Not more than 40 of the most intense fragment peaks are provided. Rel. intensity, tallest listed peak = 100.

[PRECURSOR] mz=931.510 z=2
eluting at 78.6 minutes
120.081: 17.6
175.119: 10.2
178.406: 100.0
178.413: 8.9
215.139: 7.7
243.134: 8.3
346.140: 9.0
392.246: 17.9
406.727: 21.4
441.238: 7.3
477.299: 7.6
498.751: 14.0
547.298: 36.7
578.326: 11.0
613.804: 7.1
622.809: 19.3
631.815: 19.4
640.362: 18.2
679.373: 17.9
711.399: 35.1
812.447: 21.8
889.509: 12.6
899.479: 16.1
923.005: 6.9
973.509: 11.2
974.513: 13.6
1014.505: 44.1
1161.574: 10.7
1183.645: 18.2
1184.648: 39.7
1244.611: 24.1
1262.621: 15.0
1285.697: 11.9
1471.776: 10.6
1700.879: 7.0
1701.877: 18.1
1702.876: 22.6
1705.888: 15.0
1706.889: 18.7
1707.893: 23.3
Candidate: (tmtpro)-SWTPLPLTDSWVR, firm
Formula: C81[13C]7H133N19[15N]2O23; Cleavages seen: 6 of 12; Source protein: von Willebrand factor A domain-containing protein 5B2 (VWA5B2, Q8N398); Residues: 9-21; Cleavage: one end was not made by the enzyme; Order not shown by the fragments: P4-L5, P6-D9, S10-V12
Peak assignments:
120.081: 17.6 [unassigned]
175.119: 10.2 [y1]
178.406: 100.0 [unassigned]
178.413: 8.9 [unassigned]
215.139: 7.7 [unassigned]
243.134: 8.3 [unassigned]
346.140: 9.0 [unassigned]
392.246: 17.9 [b1]
406.727: 21.4 [unassigned]
441.238: 7.3 [unassigned]
477.299: 7.6 [unassigned]
498.751: 14.0 [unassigned]
547.298: 36.7 [y4]
578.326: 11.0 [b2]
613.804: 7.1 [unassigned]
622.809: 19.3 [unassigned]
631.815: 19.4 [unassigned]
640.362: 18.2 [unassigned]
679.373: 17.9 [b3]
711.399: 35.1 [unassigned]
812.447: 21.8 [unassigned]
889.509: 12.6 [b5]
899.479: 16.1 [unassigned]
923.005: 6.9 [unassigned]
973.509: 11.2 [y8]
974.513: 13.6 [y8 isotope]
1014.505: 44.1 [unassigned]
1161.574: 10.7 [unassigned]
1183.645: 18.2 [y10]
1184.648: 39.7 [unassigned]
1244.611: 24.1 [unassigned]
1262.621: 15.0 [unassigned]
1285.697: 11.9 [unassigned]
1471.776: 10.6 [unassigned]
1700.879: 7.0 [unassigned]
1701.877: 18.1 [unassigned]
1702.876: 22.6 [unassigned]
1705.888: 15.0 [unassigned]
1706.889: 18.7 [unassigned]
1707.893: 23.3 [unassigned]

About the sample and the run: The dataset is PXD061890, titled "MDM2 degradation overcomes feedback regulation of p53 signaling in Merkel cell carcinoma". Biological source: Homo sapiens. Cleaved with trypsin. Instrument: Orbitrap Fusion Lumos; fragmentation: HCD.